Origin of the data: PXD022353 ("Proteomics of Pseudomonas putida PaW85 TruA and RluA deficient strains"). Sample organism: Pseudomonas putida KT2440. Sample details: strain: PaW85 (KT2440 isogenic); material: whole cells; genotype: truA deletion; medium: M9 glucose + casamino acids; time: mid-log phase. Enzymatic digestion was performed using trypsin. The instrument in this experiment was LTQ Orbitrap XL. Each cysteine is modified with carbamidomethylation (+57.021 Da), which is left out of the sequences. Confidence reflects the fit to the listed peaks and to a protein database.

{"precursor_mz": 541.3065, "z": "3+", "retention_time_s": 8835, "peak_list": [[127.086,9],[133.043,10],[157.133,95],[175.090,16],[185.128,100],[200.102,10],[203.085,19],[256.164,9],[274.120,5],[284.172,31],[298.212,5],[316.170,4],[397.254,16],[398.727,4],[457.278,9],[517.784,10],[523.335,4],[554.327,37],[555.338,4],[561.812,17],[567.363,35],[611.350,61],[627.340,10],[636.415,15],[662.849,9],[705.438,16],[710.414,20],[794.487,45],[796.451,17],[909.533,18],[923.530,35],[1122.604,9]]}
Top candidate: LAIAMAQEGGIGIIHK
Certainty: very strong, 99%
Other candidates: none
Theoretical neutral mass: 1620.9021 Da
Mass error: -2.8 ppm
Backbone bonds with an ion: 9 of 15
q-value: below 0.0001
Organism: Pseudomonas putida
Neutral mass: 1620.898 Da
Residues whose order the peaks leave open: L1-A2, A6-Q7, G9-I11, G12-I13, H15-K16
Peak annotations: y2 = 284.172; y3 = 397.254; y5 = 567.363; y8 = 794.487; y9 = 923.530; y11(2+) = 561.812; y12(2+) = 627.340; y13(2+) = 662.849; b2 = 185.128; b3 = 298.212; y10-NH3(2+) = 517.784; a2 = 157.133; int. AM-CO = 175.090; int. AQ = 200.102; int. AM = 203.085; int. AIA = 256.164; int. AMA = 274.120; int. IAM = 316.170